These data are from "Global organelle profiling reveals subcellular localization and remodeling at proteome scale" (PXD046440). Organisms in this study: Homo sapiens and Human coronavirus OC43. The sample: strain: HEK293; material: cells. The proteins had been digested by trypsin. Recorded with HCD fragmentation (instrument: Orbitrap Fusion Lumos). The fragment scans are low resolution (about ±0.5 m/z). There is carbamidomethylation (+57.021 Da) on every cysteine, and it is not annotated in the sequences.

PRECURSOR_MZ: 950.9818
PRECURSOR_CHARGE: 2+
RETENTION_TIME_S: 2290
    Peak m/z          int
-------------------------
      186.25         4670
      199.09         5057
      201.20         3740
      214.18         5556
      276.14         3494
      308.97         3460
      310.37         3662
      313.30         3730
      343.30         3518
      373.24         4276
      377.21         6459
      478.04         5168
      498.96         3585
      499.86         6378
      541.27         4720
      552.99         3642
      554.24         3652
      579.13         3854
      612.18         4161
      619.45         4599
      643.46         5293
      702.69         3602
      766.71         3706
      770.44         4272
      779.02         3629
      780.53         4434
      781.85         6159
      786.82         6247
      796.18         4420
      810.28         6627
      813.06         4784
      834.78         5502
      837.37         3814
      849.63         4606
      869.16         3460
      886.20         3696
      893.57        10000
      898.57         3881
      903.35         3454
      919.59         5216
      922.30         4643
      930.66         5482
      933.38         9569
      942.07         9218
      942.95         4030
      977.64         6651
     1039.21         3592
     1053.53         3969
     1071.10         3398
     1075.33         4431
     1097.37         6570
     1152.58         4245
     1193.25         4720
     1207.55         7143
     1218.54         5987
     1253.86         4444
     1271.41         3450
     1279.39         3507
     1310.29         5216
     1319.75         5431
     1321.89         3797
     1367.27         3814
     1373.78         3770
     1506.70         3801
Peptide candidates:
1) NVETHTGSLIEQLTTEK isolated at M+1 (90%)
Theoretical neutral mass: 1898.9585 Da
Protein match: Transcriptional repressor NF-X1 (NFX1, Q12986)
Residues: 339-355
Organism: Homo sapiens
Annotated peaks:
276.14,y2
377.21,y3
478.04,y4
1218.54,y11
1319.75,y12
893.57,y16++
214.18,b2
343.30,b3
186.25,a2